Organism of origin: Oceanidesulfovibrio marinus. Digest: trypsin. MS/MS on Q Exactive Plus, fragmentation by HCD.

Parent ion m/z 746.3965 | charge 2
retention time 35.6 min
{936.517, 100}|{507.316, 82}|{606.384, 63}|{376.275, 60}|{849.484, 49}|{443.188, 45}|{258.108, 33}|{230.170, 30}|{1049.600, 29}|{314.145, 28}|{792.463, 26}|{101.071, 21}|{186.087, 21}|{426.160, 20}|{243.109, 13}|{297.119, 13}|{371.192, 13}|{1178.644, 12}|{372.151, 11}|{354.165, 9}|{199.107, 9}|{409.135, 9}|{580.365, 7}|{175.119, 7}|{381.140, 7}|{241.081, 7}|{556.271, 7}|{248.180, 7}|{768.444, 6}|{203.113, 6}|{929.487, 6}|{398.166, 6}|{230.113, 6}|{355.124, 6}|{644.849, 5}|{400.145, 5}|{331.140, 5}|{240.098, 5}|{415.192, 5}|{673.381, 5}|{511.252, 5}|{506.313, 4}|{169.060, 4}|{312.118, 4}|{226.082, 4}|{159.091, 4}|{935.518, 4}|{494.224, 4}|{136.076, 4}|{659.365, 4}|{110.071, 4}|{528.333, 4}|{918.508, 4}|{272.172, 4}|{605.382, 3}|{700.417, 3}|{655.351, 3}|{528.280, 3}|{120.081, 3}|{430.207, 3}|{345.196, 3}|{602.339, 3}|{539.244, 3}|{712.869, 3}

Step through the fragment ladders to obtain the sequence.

Converting the precursor at m/z 746.3965 (2+) to neutral mass gives 1490.778 Da.

With water plus a proton (19.018) as the starting point, the y ladder from the C-terminus reads:
y1 376.275: +357.257 = K(+229.16)
y2 507.316: +131.041 = M
y3 606.384: +99.068 = V
y4 792.463: +186.079 = W
y5 849.484: +57.021 = G
y6 936.517: +87.033 = S
y7 1049.600: +113.083 = L/I
y8 1178.644: +129.044 = E
Final y -> MH+: 313.14 = residues left unassigned

b-ion series, N-terminus onward, starting at 1.007 (a proton):
b2 186.087: +185.080 = a gap consistent with A + N, or G + Q
b3 314.145: +128.058 = Q
b4 443.188: +129.043 = E
b5 556.271: +113.083 = L/I

So far the sequence reads [185.080 Da]QELSGWVMK[+229.1629], with masses in place of the unread parts. L is written for L/I.

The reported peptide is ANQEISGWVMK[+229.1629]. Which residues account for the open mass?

AN accounts for the 185.080 gap (calc. 185.080).
Total: 1490.775 Da calculated, 1490.778 Da from the precursor.

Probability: 0.99
Fragment annotation:
| m/z | ion |
|---|---|
| 376.275 | y1 |
| 507.316 | y2 |
| 606.384 | y3 |
| 792.463 | y4 |
| 849.484 | y5 |
| 936.517 | y6 |
| 1049.600 | y7 |
| 1178.644 | y8 |
| 186.087 | b2 |
| 314.145 | b3 |
| 443.188 | b4 |
| 556.271 | b5 |
| 918.508 | y6-H2O |
| 644.849 | y9-H2O++ |
| 169.060 | b2-NH3 |
| 297.119 | b3-NH3 |
| 426.160 | b4-NH3 |
| 539.244 | b5-NH3 |
| 415.192 | a4 |
| 528.280 | a5 |
| 230.113 | internal QE-CO |
| 240.098 | internal QE-H2O |
| 243.109 | internal NQ |
| 258.108 | internal QE |
| 331.140 | internal SGW |
| 371.192 | internal QEI |
| 372.151 | internal NQE |
| 430.207 | internal SGWV |
| 101.071 | immonium Q |
| 159.091 | immonium W |
| 230.170 | intact tag |